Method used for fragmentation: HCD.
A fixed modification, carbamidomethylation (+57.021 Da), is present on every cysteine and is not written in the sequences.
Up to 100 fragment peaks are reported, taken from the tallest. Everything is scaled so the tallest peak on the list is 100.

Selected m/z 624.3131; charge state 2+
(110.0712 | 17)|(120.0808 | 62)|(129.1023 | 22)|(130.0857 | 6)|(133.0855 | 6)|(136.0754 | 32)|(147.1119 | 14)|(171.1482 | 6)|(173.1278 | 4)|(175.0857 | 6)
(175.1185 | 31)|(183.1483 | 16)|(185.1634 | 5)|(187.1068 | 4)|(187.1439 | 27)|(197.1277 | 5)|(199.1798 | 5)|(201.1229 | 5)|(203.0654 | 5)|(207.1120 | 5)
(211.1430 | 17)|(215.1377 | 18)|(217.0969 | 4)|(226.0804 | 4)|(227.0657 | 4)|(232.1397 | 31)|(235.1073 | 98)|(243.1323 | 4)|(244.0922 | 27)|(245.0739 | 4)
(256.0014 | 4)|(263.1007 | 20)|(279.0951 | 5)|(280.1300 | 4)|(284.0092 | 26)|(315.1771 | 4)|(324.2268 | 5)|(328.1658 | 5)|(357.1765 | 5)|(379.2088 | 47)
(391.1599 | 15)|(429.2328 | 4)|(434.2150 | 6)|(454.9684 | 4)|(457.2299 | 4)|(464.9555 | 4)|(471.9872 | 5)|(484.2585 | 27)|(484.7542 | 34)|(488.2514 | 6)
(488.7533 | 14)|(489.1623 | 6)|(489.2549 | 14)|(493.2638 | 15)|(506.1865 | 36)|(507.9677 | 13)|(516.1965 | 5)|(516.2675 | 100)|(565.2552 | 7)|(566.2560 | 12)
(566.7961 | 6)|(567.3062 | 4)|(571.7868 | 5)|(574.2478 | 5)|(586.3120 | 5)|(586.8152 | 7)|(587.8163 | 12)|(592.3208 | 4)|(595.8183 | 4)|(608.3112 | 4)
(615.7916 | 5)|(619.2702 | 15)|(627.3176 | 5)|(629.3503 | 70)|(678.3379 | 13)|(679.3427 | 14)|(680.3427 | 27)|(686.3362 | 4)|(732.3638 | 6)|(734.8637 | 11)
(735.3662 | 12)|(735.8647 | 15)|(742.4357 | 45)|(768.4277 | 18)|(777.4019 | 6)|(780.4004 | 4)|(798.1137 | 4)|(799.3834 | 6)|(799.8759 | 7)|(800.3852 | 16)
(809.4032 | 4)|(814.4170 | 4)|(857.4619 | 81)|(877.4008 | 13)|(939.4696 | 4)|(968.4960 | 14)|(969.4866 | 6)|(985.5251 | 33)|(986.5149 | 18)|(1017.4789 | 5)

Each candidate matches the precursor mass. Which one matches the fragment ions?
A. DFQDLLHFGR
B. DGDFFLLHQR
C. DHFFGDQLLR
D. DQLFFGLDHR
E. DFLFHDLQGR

A = DFQDLLHFGR. Tally of matched b and y ions: 16 for A, 2 for B, 2 for C, 4 for D and 6 for E.

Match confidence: 0.99
Annotation: 516.2675 y4, 235.1073 a2, 857.4619 y7, 629.3503 y5, 120.0808 imm(F), 379.2088 y3, 742.4357 y6, 506.1865 b4, 484.7542 y8-NH3^2, 985.5251 y8, 175.1185 y1, 232.1397 y2, 484.2585 y8-H2O^2, 244.0922 int(QD), 263.1007 b2, 110.0712 imm(H), 619.2702 b5, 391.1599 b3, 493.2638 y8^2, 968.4960 y8-NH3, 566.7961 y9^2, 489.1623 b4-NH3, 357.1765 int(QDL), 615.7916 p-NH3^2, 429.2328 y7^2, 315.1771 y5^2